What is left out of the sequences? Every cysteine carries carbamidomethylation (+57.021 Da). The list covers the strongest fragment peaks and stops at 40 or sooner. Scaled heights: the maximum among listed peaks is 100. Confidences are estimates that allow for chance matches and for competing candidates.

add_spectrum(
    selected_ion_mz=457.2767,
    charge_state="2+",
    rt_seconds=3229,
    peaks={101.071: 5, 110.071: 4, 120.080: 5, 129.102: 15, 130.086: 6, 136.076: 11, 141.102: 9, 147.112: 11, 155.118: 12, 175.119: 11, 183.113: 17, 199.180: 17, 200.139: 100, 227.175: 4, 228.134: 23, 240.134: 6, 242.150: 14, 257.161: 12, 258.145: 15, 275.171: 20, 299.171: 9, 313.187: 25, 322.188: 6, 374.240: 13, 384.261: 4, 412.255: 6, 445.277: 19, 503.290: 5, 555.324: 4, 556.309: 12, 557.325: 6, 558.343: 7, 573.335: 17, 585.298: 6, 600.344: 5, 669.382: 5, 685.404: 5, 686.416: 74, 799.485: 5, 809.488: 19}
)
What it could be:
- NILQAVQK | firm, 99%
Calculated monoisotopic mass: 912.5393 Da
Intensity explained: 73%
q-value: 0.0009
Ions assigned: 147.112 -> y1 | 275.171 -> y2 | 374.240 -> y3 | 445.277 -> y4 | 573.335 -> y5 | 686.416 -> y6 | 228.134 -> b2 | 129.102 -> y1-H2O | 130.086 -> y1-NH3 | 257.161 -> y2-H2O | 258.145 -> y2-NH3 | 556.309 -> y5-NH3 | 200.139 -> a2 | 199.180 -> int IL-CO | 227.175 -> int IL | 242.150 -> int LQ | 299.171 -> int QAV | 313.187 -> int LQA | 412.255 -> int LQAV | 101.071 -> Q immonium

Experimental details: The sample: organism: Cuerna striata; material: spermatostyles (pooled from several males); extract: SDS-PAGE gel slice, in-gel tryptic digest; fraction: gel slice 2. The peptides result from digestion with trypsin. Source instrument: Orbitrap Fusion Lumos.